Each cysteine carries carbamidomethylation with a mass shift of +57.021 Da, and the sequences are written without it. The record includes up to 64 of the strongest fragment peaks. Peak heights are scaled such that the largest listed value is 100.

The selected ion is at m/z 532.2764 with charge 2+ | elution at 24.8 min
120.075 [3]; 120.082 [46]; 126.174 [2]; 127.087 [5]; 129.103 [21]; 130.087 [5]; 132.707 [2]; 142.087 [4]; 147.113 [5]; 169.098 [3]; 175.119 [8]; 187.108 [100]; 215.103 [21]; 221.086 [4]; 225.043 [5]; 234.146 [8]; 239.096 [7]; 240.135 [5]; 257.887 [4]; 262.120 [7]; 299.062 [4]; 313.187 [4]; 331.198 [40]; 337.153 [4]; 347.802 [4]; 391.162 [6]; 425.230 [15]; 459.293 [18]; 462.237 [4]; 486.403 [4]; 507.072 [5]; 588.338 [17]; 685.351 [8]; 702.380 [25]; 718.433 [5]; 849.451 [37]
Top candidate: DVFNEKPSK (99%)
Chemical formula: C47H74N12O16
Intensity explained: 82%
Bonds covered: 7 of 8
Source protein: Peptidylprolyl isomerase domain and WD repeat-containing protein 1 (PPWD1, Q96BP3)
Observed mass: 1062.538 Da
Order not fixed by the main ion series: D1-V2
Fragment annotation:
120.075 [3] unknown; 120.082 [46] immonium F; 126.174 [2] unknown; 127.087 [5] unknown; 129.103 [21] y1-H2O; 130.087 [5] y1-NH3; 132.707 [2] unknown; 142.087 [4] unknown; 147.113 [5] y1; 169.098 [3] unknown; 175.119 [8] unknown; 187.108 [100] a2; 215.103 [21] b2; 221.086 [4] unknown; 225.043 [5] unknown; 234.146 [8] y2; 239.096 [7] unknown; 240.135 [5] unknown; 257.887 [4] unknown; 262.120 [7] FN internal; 299.062 [4] unknown; 313.187 [4] y3-H2O; 331.198 [40] y3; 337.153 [4] unknown; 347.802 [4] unknown; 391.162 [6] FNE internal; 425.230 [15] y7++; 459.293 [18] y4; 462.237 [4] unknown; 486.403 [4] unknown; 507.072 [5] unknown; 588.338 [17] y5; 685.351 [8] y6-NH3; 702.380 [25] y6; 718.433 [5] unknown; 849.451 [37] y7

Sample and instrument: Species of origin: Homo sapiens. Digested with trypsin. The technique used to fragment the peptides was HCD.